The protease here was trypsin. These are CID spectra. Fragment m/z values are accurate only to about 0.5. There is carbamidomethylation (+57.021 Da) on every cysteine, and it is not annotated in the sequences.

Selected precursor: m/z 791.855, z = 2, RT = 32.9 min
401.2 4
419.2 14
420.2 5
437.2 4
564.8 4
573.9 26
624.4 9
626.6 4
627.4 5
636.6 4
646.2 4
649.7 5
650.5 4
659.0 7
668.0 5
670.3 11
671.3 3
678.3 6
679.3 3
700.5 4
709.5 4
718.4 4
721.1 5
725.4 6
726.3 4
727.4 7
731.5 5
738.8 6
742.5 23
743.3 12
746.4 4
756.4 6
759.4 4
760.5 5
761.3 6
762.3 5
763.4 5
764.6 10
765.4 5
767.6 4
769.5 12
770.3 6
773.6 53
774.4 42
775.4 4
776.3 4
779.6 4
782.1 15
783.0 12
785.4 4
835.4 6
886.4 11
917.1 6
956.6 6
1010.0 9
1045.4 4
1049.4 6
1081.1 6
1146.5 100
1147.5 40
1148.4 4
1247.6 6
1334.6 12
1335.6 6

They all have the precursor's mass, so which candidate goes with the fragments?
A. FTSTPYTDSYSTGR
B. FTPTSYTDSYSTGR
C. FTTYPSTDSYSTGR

FTSTPYTDSYSTGR, choice A.

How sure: 0.99
Peak assignments: 1146.5 (y(10)); 1147.5 (y(10) 13C); 573.9 (y(10)++); 419.2 (b(4)-H2O); 1334.6 (y(12)); 886.4 (y(8)); 670.3 (y(6)); 624.4 (y(11)++); 1335.6 (y(12) 13C); 1049.4 (y(9)); 1247.6 (y(11)); 785.4 (y(7)); 437.2 (b(4)); 671.3 (y(6) 13C)